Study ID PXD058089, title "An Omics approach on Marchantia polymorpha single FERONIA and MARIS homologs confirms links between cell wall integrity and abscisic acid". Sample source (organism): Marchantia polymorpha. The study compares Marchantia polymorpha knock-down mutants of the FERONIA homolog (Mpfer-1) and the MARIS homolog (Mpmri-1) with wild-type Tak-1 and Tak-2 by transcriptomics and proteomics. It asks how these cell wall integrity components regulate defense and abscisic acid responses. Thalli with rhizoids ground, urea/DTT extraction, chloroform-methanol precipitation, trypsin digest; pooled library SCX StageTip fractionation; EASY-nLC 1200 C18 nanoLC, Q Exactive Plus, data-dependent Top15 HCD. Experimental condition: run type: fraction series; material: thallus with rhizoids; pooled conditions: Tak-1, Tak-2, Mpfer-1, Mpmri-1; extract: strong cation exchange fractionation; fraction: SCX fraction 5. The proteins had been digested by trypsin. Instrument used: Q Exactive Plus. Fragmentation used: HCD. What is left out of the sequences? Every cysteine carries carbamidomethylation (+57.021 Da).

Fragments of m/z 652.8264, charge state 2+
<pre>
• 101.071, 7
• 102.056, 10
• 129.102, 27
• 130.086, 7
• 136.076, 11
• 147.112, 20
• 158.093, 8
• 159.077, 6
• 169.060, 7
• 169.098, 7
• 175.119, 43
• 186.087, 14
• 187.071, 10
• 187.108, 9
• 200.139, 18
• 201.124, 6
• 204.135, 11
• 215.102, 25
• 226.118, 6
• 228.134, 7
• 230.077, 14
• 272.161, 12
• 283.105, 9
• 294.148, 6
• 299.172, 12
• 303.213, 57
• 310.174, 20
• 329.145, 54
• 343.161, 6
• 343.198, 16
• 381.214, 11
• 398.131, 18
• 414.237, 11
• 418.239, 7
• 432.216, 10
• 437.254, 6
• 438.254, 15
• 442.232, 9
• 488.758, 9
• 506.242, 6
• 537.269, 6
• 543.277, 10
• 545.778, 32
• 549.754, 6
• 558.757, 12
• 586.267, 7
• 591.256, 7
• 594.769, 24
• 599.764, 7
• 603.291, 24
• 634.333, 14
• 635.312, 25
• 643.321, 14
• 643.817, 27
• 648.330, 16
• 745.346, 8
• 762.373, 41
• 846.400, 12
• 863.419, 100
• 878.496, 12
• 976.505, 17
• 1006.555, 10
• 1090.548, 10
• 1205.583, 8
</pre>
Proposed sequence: VDNLTNTEDKR [99%]
Modified residues: none | Monoisotopic mass: 1303.6368 Da | Precursor error: +1.1 ppm | Matched intensity: 60% | Cleavages seen: 9 of 10 | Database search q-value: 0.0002 | Neutral mass: 1303.638 Da
Interpreted peaks: 863.419 is y7 | 303.213 is y2 | 329.145 is b3 | 175.119 is y1 | 762.373 is y6 | 545.778 is y9(2+) | 643.817 is precursor-H2O(2+) | 215.102 is b2 | 603.291 is y10(2+) | 200.139 is int(NL-CO) | 976.505 is y8 | 648.330 is y5 | 230.077 is int(DN) | 846.400 is y7-NH3 | 414.237 is a4 | 432.216 is y7(2+) | 1090.548 is y9 | 543.277 is b5 | 102.056 is imm. E | 488.758 is y8(2+) | 187.108 is a2 | 442.232 is b4 | 158.093 is y1-NH3 | 1205.583 is y10 | 745.346 is y6-NH3 | 418.239 is y3 | 228.134 is int(NL) | 343.161 is int(DNL) | 537.269 is y9-NH3(2+)